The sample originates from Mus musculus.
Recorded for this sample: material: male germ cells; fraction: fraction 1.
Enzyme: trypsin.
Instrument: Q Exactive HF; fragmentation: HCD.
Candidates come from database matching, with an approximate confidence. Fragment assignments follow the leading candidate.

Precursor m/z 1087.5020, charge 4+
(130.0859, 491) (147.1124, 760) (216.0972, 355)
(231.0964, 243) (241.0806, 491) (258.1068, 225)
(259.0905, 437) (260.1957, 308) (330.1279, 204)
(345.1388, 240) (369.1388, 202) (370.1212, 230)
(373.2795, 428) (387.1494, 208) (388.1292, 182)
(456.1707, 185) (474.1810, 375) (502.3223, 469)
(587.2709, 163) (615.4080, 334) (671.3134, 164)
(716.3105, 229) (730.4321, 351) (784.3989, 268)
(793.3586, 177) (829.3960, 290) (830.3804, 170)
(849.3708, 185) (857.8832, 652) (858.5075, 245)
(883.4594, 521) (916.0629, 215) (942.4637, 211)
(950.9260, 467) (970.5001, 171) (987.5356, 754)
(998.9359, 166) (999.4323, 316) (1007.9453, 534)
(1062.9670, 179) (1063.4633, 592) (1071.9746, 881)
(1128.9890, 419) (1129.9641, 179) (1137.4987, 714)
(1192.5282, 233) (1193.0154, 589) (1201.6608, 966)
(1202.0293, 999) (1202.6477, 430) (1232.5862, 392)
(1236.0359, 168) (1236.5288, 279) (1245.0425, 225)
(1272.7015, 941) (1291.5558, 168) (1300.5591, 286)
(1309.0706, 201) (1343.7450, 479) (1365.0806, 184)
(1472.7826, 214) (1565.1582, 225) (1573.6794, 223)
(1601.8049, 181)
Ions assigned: y1+ +K (147.1124), y2+ +I (260.1957), y3+ +L (373.2795), y4+ +E (502.3223), y5+ +L (615.4080), y6+ +D (730.4321), y8+ +EQ (987.5356), y10+ +IT (1201.6608), y11+ +A (1272.7015), y12+ +A (1343.7450), y13+ +E (1472.7826), y14+ +E (1601.8049), b5+ (671.3134), b6+ +L (784.3989), b7+ +V (883.4594), b8+ +S (970.5001), b10+ +FD (1232.5862), b13++ +SHE (793.3586), b14++ +E (857.8832), b15++ +W (950.9260), b16++ +N (1007.9453), b17++ +Q (1071.9746), b18++ +M (1137.4987), b20++ +QS (1245.0425), b21++ +Q (1309.0706), b22+++ +E (916.0629), b26++ (1573.6794), y1-NH3+ (130.0859), b14-NH3++ (849.3708), b16-H2O++ (998.9359), b16-NH3++ (999.4323), b17-H2O++ (1062.9670), b17-NH3++ (1063.4633), b18-NH3++ (1128.9890), b19-H2O++ (1192.5282), b19-NH3++ (1193.0154), b20-H2O++ (1236.0359), b20-NH3++ (1236.5288), b21-NH3++ (1300.5591), b22-NH3++ (1365.0806), b26-NH3++ (1565.1582), internal QS (216.0972), internal TE (231.0964), internal EE-H2O (241.0806), internal EQ (258.1068), internal EE (259.0905), internal EEA (330.1279), internal SQE (345.1388), internal EEQ-H2O (369.1388), internal EEQ (387.1494), internal SQEE (474.1810)
Rank 1: QREEQLVSFDSHEEWNQMQSQEEEAAITEQDLELIK (99%)
Modified residues: none
Monoisotopic mass: 4345.9921 Da
Mass error: -3.0 ppm
Intensity explained: 84%
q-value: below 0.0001
Protein's organism: Mus musculus